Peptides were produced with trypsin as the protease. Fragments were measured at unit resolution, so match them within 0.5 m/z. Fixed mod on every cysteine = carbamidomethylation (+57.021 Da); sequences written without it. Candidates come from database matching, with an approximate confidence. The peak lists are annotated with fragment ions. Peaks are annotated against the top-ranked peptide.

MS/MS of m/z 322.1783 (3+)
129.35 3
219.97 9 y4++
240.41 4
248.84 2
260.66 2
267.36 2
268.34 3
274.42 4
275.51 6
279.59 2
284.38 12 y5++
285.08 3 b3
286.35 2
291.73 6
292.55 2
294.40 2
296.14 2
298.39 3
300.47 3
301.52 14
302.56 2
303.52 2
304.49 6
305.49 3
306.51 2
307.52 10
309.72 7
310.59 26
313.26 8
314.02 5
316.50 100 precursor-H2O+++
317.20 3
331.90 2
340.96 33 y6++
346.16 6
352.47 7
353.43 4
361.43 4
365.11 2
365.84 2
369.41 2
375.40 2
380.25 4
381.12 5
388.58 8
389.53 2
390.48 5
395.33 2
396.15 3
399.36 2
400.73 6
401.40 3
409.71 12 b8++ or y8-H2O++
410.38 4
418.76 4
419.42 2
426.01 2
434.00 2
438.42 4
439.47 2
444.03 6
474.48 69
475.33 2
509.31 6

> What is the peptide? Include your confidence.
QGVLEHGPK
Posterior probability: 99%

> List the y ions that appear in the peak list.
y4, y5 and y6.

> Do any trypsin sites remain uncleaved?
No missed cleavages.

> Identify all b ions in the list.
b3.